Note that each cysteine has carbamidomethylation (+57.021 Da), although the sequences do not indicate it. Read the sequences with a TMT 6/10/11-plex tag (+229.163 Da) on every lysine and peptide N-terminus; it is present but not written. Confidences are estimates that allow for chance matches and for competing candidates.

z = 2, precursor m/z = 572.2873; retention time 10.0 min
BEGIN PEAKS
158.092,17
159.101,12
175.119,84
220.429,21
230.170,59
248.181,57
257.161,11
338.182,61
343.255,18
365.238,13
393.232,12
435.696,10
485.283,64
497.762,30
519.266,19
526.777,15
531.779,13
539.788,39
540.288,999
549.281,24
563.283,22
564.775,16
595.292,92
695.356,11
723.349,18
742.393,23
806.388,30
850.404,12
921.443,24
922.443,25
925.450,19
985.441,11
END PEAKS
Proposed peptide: YSDQM[+15.9949]VR
Certainty: near certain
Mods: oxidation on M5
Elemental formula: C45[13C]4H79N12[15N]O16S
Calculated monoisotopic mass: 1142.5593 Da
Bonds covered: 4 of 6
Source protein: Large ribosomal subunit protein uL1 (rplA, A0A6P1ZIH1)
Location: 53-59
Interpreted peaks: 175.119 -> y1, 549.281 -> y4, 393.232 -> b1, 595.292 -> b3, 723.349 -> b4, 158.092 -> y1-NH3, 257.161 -> y2-NH3, 485.283 -> y4-CH4SO, 806.388 -> b5-CH4SO, 365.238 -> a1, 695.356 -> a4, 540.288 -> precursor-CH4SO(2+), 563.283 -> precursor-H2O(2+), 230.170 -> cleaved tag

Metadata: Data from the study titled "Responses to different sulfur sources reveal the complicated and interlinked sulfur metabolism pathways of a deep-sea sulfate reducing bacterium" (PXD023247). Biological source: Oceanidesulfovibrio marinus. Sample details: run type: fraction series; strain: CS1; material: cells. enzyme=trypsin. Measured on Q Exactive Plus (HCD).